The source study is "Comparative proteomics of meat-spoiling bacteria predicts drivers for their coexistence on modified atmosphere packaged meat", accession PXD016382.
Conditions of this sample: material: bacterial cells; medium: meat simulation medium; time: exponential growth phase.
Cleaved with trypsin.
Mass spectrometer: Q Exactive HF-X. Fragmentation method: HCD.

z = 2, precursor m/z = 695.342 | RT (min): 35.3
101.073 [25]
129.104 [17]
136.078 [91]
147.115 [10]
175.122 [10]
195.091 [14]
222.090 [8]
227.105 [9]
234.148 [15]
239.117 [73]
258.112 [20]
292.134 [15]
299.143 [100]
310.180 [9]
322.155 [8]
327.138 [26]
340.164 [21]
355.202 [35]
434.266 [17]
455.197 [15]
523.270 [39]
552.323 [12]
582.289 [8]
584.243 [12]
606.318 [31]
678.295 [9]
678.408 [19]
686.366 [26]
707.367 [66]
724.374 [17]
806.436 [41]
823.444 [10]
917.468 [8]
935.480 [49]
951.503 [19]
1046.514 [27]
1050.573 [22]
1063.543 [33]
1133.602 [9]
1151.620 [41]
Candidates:
1) YYQEVTGDSLSK: secure
Mods: none
Elemental formula: C61H92N14O23
Calculated monoisotopic mass: 1388.6460 Da
Explained intensity: 63%
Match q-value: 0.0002
Fragment matches:
m/z 101.07: imm Q
m/z 129.10: y1-H2O
m/z 136.08: imm Y
m/z 147.12: y1
m/z 234.15: y2
m/z 258.11: int QE
m/z 292.13: int YQ
m/z 299.14: a2
m/z 327.14: b2
m/z 434.27: y4
m/z 455.20: b3
m/z 523.27: y10-H2O²⁺
m/z 584.24: b4
m/z 606.32: y6
m/z 707.37: y7
m/z 806.44: y8
m/z 917.47: y9-H2O
m/z 935.48: y9
m/z 1046.51: y10-NH3
m/z 1063.54: y10
Looks chimeric with: THTVQVGDTLYR (2+), giving y1 175.12, b2 239.12, b3 340.16, y4 552.32, y6 724.37, y7 823.44, y8 951.50, y9 1050.57, y10 1151.62